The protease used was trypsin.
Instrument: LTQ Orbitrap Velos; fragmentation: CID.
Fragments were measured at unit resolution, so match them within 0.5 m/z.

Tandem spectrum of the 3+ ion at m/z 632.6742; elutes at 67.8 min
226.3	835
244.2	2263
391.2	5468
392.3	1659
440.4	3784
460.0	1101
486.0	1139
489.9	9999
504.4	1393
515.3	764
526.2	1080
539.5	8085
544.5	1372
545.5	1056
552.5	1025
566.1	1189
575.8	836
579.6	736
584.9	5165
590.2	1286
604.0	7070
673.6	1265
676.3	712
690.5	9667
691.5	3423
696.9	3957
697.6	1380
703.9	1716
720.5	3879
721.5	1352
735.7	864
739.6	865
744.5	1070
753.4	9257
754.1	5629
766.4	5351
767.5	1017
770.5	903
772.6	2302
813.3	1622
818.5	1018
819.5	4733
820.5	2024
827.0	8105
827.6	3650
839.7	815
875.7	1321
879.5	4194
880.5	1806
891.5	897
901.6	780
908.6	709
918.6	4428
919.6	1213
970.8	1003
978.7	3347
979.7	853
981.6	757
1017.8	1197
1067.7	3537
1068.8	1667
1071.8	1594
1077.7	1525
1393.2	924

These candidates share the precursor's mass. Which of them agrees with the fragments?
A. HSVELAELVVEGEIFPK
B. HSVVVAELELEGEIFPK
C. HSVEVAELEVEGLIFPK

A fits best. Match counts for b and y ions: 22 for A, 14 for B and 10 for C.

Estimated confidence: 99%
Assignments: y2-18 (226.3), y2 (244.2), y3 (391.2), y3 13C (392.3), b8^2 (440.4), y8^2 (460.0), b9^2 (489.9), y4 (504.4), b10^2 (539.5), y10^2 (566.1), b11^2 (604.0), y6 (690.5), y6 13C (691.5), b13^2 (696.9), b14-18^2 (744.5), b14^2 (753.4), b7 (766.4), b7 13C (767.5), y7 (819.5), y7 13C (820.5), b15^2 (827.0), b16^2 (875.7), b8 (879.5), b8 13C (880.5), y8-17 (901.6), y8 (918.6), y8 13C (919.6), b9 (978.7), b9 13C (979.7), y9 (1017.8), b10 (1077.7)